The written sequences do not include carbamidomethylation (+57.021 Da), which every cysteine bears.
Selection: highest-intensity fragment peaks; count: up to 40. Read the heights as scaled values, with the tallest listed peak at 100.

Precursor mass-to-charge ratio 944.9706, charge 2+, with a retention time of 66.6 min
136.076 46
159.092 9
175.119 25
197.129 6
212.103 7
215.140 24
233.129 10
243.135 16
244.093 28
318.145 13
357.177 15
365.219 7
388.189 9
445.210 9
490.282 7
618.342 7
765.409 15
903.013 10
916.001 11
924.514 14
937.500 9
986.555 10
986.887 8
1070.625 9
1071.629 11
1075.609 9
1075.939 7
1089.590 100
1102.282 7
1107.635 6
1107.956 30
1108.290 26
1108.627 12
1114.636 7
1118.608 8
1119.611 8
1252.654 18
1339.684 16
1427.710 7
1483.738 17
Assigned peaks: 175.119 is y1 +R, 490.282 is y4 +ALM, 618.342 is y5 +Q, 765.409 is y6 +F, 1089.590 is y9 +PNL, 1252.654 is y10 +Y, 1339.684 is y11 +S, 1483.738 is y13 +GS, 243.135 is b2 +EL, 388.189 is b3-H2O, 445.210 is b4-H2O, 215.140 is a2, 212.103 is internal PN, 136.076 is imm(Y)
Possible peptides: {"ELYGSSYPNLFQALMR": "confident"}
Monoisotopic mass: 1887.9189 Da
Bond coverage: 9 of 15
Source protein: Putative ABC-type transport system, ATPase and permease component (NITINOP_0489, A0A0S4KQ57)
Position in protein: 3-18
Precursor neutral mass: 1887.927 Da

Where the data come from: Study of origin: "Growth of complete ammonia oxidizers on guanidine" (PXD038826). Sampled organism(s): Candidatus Nitrospira inopinata. Proteolytic enzyme: trypsin. Run on Q Exactive HF, fragmented with HCD.